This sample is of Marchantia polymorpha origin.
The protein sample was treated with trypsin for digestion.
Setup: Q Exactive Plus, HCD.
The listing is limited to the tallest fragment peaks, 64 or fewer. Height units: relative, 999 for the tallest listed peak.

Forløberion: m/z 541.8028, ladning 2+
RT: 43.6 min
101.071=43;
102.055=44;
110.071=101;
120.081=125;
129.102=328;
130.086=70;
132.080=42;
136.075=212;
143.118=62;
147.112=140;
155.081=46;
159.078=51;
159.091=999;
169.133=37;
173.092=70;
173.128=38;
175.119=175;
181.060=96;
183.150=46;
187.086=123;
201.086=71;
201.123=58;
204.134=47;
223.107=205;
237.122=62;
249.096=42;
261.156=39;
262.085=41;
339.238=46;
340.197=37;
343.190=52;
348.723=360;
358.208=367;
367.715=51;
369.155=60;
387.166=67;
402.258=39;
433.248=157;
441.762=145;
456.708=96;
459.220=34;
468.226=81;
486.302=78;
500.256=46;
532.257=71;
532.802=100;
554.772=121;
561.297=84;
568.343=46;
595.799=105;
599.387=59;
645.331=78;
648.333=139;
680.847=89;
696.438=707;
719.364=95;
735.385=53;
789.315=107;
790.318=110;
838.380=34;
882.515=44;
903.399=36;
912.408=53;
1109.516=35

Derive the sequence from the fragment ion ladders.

The precursor appears at m/z 541.8028 with charge 2+; its neutral mass is 1081.591 Da.

y fragments, read from the C-terminus, starting with one water and one proton (19.018):
y1 147.112: +128.094 = K
y2 204.134: +57.022 = G
y3 261.156: +57.022 = G
y4 358.208: +97.052 = P
y5 486.302: +128.094 = K
y6 599.387: +113.085 = L/I
y7 696.438: +97.051 = P
y8 882.515: +186.077 = W
Gap from the last y ion to MH+: 200.08 = maybe A + E; order not shown

b series, reading in from the N-terminus, initial value a proton (1.007):
b2 201.086: +200.079 = maybe A + E; order not shown
b3 387.166: +186.080 = W

From these steps alone: <200.079>WPLKPGGK. L stands for leucine or isoleucine, which have the same mass.

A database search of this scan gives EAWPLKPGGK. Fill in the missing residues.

The gap of 200.079 is EA, calculated 200.080.
Calculated mass 1081.592 Da; observed 1081.591 Da.

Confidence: 0.99
Peak assignments: 147.112 is y1 +K | 204.134 is y2 +G | 261.156 is y3 +G | 358.208 is y4 +P | 486.302 is y5 +K | 599.387 is y6 +L | 696.438 is y7 +P | 348.723 is y7++ | 882.515 is y8 +W | 441.762 is y8++ | 201.086 is b2 +EA | 387.166 is b3 +W | 129.102 is y1-H2O | 130.086 is y1-NH3 | 340.197 is y4-H2O | 433.248 is y8-NH3++ | 369.155 is b3-H2O | 102.055 is a1 | 173.092 is a2 | 155.081 is internal PG | 339.238 is internal PLK | 159.091 is W immonium